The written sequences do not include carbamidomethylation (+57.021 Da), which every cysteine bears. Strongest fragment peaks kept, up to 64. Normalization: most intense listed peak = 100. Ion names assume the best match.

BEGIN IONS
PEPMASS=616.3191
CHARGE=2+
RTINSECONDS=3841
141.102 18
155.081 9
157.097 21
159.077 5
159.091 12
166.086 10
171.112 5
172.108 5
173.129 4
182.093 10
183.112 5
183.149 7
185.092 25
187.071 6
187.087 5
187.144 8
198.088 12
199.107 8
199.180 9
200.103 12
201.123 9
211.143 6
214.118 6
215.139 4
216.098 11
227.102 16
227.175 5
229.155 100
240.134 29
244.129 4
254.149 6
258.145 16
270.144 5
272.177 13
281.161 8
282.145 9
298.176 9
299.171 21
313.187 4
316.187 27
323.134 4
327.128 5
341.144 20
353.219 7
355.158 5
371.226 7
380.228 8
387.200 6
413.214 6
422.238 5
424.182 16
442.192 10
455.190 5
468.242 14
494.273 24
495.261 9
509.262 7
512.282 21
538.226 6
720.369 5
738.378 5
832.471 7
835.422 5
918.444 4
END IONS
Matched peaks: y1 166.086; b2 200.103; b3 299.171; b5 512.282; b7 738.378; b2-H2O 182.093; b3-H2O 281.161; b3-NH3 282.145; b4-H2O 380.228; b5-H2O 494.273; b5-NH3 495.261; a2 172.108; internal VVN 313.187; internal NPE-H2O 323.134; internal NPE 341.144; internal PENT 442.192; internal NPEN 455.190
Shortlist:
- QAVVNPENTLF (99%)
Mods: none
Formula: C55H86N14O18
Cleavages seen: 5 of 10
Organism: Madurella mycetomatis
Precursor neutral mass: 1230.624 Da
Specificity: one end was not made by the enzyme
Residues the ladder does not order: Q1-A2, V4-N5, P6-E7, N8-L10

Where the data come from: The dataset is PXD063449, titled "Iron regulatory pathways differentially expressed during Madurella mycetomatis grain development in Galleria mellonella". Sample from Madurella mycetomatis. Conditions of this sample: strain: MM55; material: mycelia; treatment: iron limitation; time: 7 days; medium: iron-deplete yeast nitrogen base with glucose and glutamine, pH 6.5; extract: SDS lysate, FASP tryptic digest. Proteolysis: trypsin. Fragmentation was carried out by HCD, with Q Exactive as the instrument.